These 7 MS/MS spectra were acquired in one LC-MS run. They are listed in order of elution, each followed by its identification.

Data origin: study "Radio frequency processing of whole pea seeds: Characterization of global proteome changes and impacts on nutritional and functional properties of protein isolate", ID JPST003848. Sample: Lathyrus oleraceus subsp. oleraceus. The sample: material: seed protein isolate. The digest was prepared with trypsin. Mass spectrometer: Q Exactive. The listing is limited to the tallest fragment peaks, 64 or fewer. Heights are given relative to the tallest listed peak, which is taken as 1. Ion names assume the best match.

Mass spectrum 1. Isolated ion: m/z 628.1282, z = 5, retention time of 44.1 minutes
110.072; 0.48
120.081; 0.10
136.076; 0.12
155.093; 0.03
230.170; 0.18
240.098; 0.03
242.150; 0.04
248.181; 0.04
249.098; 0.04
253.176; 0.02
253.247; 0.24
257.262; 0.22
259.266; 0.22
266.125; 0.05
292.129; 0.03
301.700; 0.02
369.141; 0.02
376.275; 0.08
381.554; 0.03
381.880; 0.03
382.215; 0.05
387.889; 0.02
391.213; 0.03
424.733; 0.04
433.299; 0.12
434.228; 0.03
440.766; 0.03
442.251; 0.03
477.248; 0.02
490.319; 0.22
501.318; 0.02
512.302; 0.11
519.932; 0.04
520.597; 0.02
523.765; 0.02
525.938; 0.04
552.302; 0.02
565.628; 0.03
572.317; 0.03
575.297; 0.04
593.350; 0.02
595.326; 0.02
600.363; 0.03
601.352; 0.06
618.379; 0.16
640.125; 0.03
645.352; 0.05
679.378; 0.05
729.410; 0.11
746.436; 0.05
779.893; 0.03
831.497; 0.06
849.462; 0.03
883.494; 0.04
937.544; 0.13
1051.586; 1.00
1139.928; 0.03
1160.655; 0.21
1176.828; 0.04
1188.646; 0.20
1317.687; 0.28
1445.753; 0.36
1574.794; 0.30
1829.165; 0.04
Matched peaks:
Imm-H: 110.072
Imm-F: 120.081
Imm-Y: 136.076
intact tag: 230.170
int LQ: 242.150
int QH: 266.125
int QY: 292.129
y1+: 376.275
y2+: 433.299
b5++: 440.766
y6++: 442.251
y3+: 490.319
y4-H2O+: 600.363
y4-NH3+: 601.352
y4+: 618.379
b3-NH3+: 679.378
y5-NH3+: 729.410
y5+: 746.436
y6+: 883.494
b6+: 937.544
b7+: 1051.586
a8+: 1160.655
b8+: 1188.646
b9+: 1317.687
b10+: 1445.753
b11+: 1574.794
First choice: [+229.1629]-RFYLAGNHEQEFLQYQHQQGGK[+229.1629]
Probability: 99%
Other possibilities: n/a
Matched intensity: 71%
Bond coverage: 13 of 21
Precursor neutral mass: 3135.605 Da
Stretches of unproven order: R1-A5, F12-Q16

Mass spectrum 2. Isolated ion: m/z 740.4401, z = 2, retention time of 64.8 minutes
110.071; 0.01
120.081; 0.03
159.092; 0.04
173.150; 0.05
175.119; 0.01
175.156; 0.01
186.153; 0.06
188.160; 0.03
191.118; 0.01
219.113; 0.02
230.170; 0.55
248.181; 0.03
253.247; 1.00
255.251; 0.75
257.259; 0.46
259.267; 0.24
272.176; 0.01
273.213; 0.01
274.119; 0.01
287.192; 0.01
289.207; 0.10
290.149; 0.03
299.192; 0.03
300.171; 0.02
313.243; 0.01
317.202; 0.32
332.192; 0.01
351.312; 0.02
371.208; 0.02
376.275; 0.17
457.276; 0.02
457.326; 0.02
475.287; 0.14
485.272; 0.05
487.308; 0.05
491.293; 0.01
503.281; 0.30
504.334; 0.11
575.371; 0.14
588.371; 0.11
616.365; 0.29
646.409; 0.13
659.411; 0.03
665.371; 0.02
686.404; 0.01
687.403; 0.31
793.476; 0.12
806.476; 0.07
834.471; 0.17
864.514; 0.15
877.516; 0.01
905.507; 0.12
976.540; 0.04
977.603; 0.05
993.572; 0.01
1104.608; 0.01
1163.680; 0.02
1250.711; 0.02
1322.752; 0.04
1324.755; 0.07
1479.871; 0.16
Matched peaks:
Imm-F: 120.081
Imm-W: 159.092
int AF-CO: 191.118
int AF: 219.113
intact tag: 230.170
int WL-CO: 272.176
a1+: 289.207
int AFA: 290.149
int WL: 300.171
b1+: 317.202
int WLA: 371.208
y1+: 376.275
a2+: 475.287
b2-H2O+: 485.272
y2-NH3+: 487.308
b2+: 503.281
y2+: 504.334
y3+: 575.371
a3+: 588.371
b3+: 616.365
y4+: 646.409
a4+: 659.411
b4+: 687.403
y5+: 793.476
a5+: 806.476
b5+: 834.471
y6+: 864.514
a6+: 877.516
b6+: 905.507
b7+: 976.540
y7+: 977.603
b8+: 1104.608
y8+: 1163.680
precursor+: 1479.871
First choice: [+229.1629]-SWLAFAAQK[+229.1629]
Probability: 99%
Other possibilities: n/a
Matched intensity: 57%
Bond coverage: 8 of 8
Precursor neutral mass: 1478.866 Da
Stretches of unproven order: none

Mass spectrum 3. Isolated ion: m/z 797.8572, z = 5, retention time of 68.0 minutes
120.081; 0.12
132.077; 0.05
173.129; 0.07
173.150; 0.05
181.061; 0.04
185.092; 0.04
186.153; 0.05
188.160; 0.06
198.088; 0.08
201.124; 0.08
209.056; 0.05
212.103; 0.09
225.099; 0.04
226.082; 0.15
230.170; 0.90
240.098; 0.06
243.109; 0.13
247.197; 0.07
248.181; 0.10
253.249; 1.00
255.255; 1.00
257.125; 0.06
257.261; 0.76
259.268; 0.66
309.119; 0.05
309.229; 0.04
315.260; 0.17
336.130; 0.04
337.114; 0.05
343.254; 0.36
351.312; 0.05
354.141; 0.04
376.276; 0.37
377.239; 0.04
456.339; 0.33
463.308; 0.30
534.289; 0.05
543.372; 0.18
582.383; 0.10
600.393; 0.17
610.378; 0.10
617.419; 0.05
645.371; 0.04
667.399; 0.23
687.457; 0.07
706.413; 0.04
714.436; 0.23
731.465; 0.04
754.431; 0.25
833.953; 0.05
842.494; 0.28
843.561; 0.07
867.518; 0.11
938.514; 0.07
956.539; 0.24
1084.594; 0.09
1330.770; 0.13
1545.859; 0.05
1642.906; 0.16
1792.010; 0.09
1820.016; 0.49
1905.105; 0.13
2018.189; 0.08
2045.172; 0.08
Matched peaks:
Imm-F: 120.081
intact tag: 230.170
y1+: 376.276
b1+: 377.239
y4+: 687.457
y5+: 843.561
y9+: 1330.770
y11+: 1545.859
y12+: 1642.906
a11+: 1792.010
b11+: 1820.016
First choice: [+229.1629]-FYLSRPENK[+229.1629]PELLPSIPNTPFQDRPTIK[+229.1629]
Probability: 90%
Other possibilities: n/a
Matched intensity: 22%
Bond coverage: 8 of 27
Protein match: Uncharacterized protein (KIW84_061269, A0A9D4W525)
Precursor neutral mass: 3984.250 Da
Stretches of unproven order: Y2-E11, L12-I16, N18-T19, P20-D23, P25-I27

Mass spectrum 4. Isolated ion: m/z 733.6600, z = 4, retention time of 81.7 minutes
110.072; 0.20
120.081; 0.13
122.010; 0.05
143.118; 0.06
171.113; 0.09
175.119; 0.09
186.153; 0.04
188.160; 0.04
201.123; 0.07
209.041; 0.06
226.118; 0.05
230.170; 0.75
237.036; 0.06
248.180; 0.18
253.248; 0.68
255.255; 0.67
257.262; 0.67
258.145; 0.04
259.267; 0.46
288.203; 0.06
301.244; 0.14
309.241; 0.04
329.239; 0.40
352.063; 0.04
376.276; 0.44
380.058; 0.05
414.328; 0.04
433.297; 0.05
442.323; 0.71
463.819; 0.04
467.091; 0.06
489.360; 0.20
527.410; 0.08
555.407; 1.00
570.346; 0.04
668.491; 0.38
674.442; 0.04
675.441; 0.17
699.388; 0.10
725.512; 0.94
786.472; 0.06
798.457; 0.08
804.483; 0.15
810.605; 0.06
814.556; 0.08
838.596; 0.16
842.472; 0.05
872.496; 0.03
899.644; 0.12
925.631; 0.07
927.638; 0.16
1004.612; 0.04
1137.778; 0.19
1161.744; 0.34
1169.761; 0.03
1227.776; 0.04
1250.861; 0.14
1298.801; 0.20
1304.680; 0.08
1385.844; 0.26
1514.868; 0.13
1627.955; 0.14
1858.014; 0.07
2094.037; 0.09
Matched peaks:
Imm-H: 110.072
int LG-CO: 143.118
int LG: 171.113
int LS: 201.123
int SC[+45.9877]-CO: 209.041
intact tag: 230.170
int SC[+45.9877]: 237.036
int GLS: 258.145
a1+: 301.244
b1+: 329.239
int SC[+45.9877]D: 352.063
y1+: 376.276
int C[+45.9877]DD: 380.058
a2+: 414.328
b2+: 442.323
int SC[+45.9877]DD: 467.091
y2+: 489.360
a3+: 527.410
b3+: 555.407
b4+: 668.491
y3+: 675.441
b5+: 725.512
y4-H2O+: 786.472
y4+: 804.483
a6+: 810.605
b6+: 838.596
b7+: 925.631
y5+: 1161.744
y6+: 1298.801
b10+: 1304.680
y8+: 1514.868
y9+: 1627.955
y11+: 1858.014
y13+: 2094.037
First choice: [+229.1629]-VLLLGLSC[+45.9877]DDLESHK[+229.1629]EWIK[+229.1629]
Probability: 90%
Other possibilities: n/a
Protein match: thioredoxin-dependent peroxiredoxin (KIW84_072235, A0A9D4ZWX1)
Precursor neutral mass: 2930.611 Da

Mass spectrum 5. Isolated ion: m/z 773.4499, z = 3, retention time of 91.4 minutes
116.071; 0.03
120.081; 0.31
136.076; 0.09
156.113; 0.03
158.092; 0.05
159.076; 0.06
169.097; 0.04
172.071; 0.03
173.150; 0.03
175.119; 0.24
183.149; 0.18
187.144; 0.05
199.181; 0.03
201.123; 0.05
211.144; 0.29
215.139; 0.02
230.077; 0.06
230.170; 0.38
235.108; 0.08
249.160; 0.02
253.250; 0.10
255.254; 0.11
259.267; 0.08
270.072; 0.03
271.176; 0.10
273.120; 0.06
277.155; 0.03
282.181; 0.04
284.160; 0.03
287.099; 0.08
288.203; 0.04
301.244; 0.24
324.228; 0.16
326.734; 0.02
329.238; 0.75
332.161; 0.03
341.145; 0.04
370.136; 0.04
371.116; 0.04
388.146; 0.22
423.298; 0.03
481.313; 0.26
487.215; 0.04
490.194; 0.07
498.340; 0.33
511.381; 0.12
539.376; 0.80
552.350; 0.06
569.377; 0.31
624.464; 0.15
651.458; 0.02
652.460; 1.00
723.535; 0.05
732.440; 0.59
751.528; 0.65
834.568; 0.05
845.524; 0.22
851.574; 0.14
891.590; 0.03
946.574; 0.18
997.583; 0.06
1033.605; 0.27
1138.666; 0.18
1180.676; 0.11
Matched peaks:
Imm-F: 120.081
Imm-Y: 136.076
y1-NH3+: 158.092
int TG: 159.076
int AP: 169.097
int GN: 172.071
y1+: 175.119
int PI-CO: 183.149
int TL-CO: 187.144
int VT: 201.123
int PI: 211.144
int TL: 215.139
int ND: 230.077
intact tag: 230.170
int FS: 235.108
int LY-CO: 249.160
y2-NH3+: 271.176
int TGN: 273.120
int LY: 277.155
int APL: 282.181
int GND: 287.099
y2+: 288.203
a1+: 301.244
int PII: 324.228
b1+: 329.238
int YAP: 332.161
int TGND: 388.146
int PIIV: 423.298
y4-NH3+: 481.313
y4+: 498.340
a3+: 511.381
b3+: 539.376
y5-NH3+: 552.350
y5+: 569.377
a4+: 624.464
b4+: 652.460
a5+: 723.535
y6+: 732.440
b5+: 751.528
b6-H2O+: 834.568
y7+: 845.524
b7-H2O+: 891.590
y8+: 946.574
y9+: 1033.605
b9+: 1138.666
y10+: 1180.676
First choice: [+229.1629]-VPIIVTGNDFSTLYAPLIR
Probability: 99%
Other possibilities: n/a
Matched intensity: 91%
Bond coverage: 13 of 18
Precursor neutral mass: 2317.328 Da
Stretches of unproven order: P2-I3, T6-D9, P16-L17

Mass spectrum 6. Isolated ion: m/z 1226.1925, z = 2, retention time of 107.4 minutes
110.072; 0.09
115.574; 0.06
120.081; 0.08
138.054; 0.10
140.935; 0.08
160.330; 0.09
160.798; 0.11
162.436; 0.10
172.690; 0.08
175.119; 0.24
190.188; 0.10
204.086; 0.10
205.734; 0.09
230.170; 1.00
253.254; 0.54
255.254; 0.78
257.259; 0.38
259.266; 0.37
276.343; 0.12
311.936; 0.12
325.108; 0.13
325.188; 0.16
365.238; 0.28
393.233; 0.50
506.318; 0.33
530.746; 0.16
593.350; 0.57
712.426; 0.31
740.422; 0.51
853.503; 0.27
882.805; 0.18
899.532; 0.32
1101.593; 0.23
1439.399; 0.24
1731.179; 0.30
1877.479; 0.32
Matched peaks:
Imm-F: 120.081
y1+: 175.119
intact tag: 230.170
int PLN: 325.188
a1+: 365.238
b1+: 393.233
b2+: 506.318
b3+: 593.350
a4+: 712.426
b4+: 740.422
b5+: 853.503
y8+: 899.532
y10+: 1101.593
First choice: [+229.1629]-YLSFLIGLVDSDTLPLNVSR
Probability: 90%
Other possibilities: n/a
Matched intensity: 51%
Bond coverage: 8 of 19
Precursor neutral mass: 2450.370 Da
Stretches of unproven order: I6-D10, S11-D12, T13-S19

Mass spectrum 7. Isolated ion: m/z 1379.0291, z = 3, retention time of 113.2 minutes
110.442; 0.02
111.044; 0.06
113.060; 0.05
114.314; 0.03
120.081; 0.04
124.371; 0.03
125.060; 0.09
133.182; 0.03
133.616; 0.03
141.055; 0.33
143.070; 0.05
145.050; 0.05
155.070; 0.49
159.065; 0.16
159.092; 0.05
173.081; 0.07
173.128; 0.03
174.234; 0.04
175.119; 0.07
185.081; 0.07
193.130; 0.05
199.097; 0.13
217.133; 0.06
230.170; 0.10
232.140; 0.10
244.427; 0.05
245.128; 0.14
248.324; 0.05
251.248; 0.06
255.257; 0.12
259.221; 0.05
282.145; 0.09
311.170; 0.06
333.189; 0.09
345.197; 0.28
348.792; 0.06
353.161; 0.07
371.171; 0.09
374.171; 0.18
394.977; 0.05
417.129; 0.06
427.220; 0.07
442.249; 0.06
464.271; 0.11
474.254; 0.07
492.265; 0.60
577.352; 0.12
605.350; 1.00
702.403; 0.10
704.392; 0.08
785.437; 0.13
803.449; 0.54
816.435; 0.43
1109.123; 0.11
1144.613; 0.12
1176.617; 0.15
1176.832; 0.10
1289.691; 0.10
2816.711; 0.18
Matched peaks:
Imm-F: 120.081
Imm-W: 159.092
y1+: 175.119
int PF-CO: 217.133
intact tag: 230.170
y2+: 232.140
int PF: 245.128
int PPS: 282.145
y3+: 333.189
b1+: 345.197
int PWS-H2O: 353.161
int PWS: 371.171
int PFE: 374.171
a2+: 464.271
b2-H2O+: 474.254
b2+: 492.265
a3+: 577.352
b3+: 605.350
b4+: 702.403
b5-H2O+: 785.437
b5+: 803.449
y7+: 816.435
y10+: 1144.613
b8+: 1176.617
b9+: 1289.691
First choice: [+229.1629]-DFLPTPFELFPPSLGNALMQATENMNLTPWSLTGR
Probability: 90%
Other possibilities: n/a
Matched intensity: 62%
Bond coverage: 12 of 34
Protein match: SHSP domain-containing protein (KIW84_077034, A0A9D4VZS2)
Precursor neutral mass: 4134.065 Da
Stretches of unproven order: P6-E8, F10-M25, N26-T28, P29-L32